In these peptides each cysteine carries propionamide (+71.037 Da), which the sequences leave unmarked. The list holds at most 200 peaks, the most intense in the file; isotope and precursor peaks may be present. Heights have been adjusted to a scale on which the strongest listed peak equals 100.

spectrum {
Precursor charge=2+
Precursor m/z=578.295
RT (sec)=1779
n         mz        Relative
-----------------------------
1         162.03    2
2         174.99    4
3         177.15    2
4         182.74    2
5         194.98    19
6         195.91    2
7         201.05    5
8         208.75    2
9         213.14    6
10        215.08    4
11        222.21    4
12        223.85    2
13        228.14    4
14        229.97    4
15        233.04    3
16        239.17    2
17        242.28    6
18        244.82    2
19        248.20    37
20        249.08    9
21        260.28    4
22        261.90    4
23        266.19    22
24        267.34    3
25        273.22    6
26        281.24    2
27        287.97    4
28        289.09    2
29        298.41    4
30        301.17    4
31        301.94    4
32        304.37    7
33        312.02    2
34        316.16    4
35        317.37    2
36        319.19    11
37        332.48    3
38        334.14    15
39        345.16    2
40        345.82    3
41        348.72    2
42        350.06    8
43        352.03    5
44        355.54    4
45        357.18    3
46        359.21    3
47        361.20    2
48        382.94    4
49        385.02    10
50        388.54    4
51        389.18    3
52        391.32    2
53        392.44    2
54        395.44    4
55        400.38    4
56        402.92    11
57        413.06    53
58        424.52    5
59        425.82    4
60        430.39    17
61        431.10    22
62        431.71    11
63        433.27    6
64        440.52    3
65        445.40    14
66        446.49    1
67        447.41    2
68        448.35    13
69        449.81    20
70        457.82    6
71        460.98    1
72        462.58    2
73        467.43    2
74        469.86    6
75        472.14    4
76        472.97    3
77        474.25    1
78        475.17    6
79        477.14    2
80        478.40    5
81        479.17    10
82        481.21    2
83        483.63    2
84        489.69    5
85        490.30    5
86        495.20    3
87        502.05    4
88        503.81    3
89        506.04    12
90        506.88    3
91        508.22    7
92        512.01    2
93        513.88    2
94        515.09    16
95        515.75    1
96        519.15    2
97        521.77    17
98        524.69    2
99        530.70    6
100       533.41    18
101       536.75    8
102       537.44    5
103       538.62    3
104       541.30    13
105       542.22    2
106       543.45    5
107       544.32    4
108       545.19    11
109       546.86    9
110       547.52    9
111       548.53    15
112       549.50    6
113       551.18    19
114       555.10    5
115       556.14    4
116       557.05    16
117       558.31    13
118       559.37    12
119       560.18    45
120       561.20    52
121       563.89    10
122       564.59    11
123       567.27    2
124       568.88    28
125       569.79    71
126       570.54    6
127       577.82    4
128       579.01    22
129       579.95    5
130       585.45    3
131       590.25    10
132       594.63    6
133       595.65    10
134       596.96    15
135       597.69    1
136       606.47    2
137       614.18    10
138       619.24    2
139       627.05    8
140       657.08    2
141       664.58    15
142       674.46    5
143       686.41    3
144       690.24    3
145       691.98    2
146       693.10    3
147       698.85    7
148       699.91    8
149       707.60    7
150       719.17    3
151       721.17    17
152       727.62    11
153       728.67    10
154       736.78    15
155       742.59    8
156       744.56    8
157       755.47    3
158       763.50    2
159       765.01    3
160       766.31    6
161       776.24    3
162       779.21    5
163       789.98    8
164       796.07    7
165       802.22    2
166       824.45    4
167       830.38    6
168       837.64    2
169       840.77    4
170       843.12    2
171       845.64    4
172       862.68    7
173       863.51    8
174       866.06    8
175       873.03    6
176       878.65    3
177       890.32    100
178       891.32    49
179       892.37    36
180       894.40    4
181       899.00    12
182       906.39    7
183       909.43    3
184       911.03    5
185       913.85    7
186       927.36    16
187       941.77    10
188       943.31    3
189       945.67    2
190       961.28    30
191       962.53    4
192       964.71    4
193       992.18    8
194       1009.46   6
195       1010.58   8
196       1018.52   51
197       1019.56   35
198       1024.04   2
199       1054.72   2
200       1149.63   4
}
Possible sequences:
1. HGAPELSMSVK (0.99)
Mods: none
Elemental formula: C49H82N14O16S
Organism: Eubacterium maltosivorans
Observed mass: 1154.575 Da
Residues the ladder does not order: P4-L6, S7-V10
Peak identities: y_5 551.18; y_8 890.32; y_9 961.28; y_10 1018.52; b_2 194.98; b_3 266.19; b_10 1009.46; b_3-H2O 248.20; y_8 M+1 891.32; y_10 M+1 1019.56

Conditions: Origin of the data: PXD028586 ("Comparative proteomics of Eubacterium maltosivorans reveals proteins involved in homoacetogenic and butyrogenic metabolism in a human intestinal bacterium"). The sample comes from Eubacterium maltosivorans. Eubacterium maltosivorans, a human intestinal acetogen, was grown on lactate plus acetate, on H2/CO2, or on glucose to find proteins involved in lactate use and in the Wood-Ljungdahl pathway. Cell proteomes from each growth condition (three biological replicates each) were compared. Cells harvested at late exponential phase; in-stage-tip preparation with DTT reduction, acrylamide alkylation, on-tip trypsin digestion on C18 membranes; nanoLC-MS/MS on an LTQ-Orbitrap XL. Experimental condition: material: cells; time: late exponential phase. The enzyme used for digestion was trypsin. Fragmentation used: CID. Fragment masses are of low resolution, good to about 0.5 m/z.